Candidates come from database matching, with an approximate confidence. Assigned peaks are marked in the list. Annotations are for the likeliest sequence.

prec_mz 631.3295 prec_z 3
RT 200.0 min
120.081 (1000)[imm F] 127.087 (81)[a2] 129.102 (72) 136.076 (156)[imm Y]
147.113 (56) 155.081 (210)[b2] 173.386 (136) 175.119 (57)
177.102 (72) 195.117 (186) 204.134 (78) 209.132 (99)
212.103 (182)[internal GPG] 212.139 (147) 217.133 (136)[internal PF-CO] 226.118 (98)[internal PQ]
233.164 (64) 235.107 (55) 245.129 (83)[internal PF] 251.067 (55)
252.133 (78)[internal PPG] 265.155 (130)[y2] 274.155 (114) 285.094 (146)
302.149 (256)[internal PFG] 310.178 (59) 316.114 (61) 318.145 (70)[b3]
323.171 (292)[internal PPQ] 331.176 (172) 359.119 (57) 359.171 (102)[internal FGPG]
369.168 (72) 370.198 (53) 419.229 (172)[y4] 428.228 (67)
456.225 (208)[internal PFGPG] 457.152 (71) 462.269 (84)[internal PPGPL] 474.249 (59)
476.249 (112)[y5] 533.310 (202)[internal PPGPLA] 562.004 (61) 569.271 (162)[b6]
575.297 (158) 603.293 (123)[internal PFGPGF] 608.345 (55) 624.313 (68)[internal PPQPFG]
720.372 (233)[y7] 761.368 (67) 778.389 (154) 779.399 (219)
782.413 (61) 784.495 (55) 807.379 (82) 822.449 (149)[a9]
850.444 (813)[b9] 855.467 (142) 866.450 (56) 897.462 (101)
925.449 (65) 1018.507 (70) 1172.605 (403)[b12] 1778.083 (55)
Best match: GPYPPGPLAPPQPFGPGFV (99%)
Modifications: none; Elemental formula: C94H130N20O22; Calculated mass: 1890.9669 Da; Precursor error: -0.1 ppm; Explained intensity: 62%; Bond coverage: 8 of 18; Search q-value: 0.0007; Termini: one end was not made by the enzyme

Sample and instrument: Label-free metaproteomics of stool microbes from healthy volunteers and ulcerative colitis patients, run in parallel with 16S rRNA sequencing, to find proteins differing between the groups. A subset of samples was also enriched with a biotinylated fluorophosphonate probe to profile active serine hydrolases. Sample conditions: organism: human gut microbiota; material: fecal microbes (stool). Peptides were generated by digestion with trypsin. Measured on Orbitrap Fusion (HCD).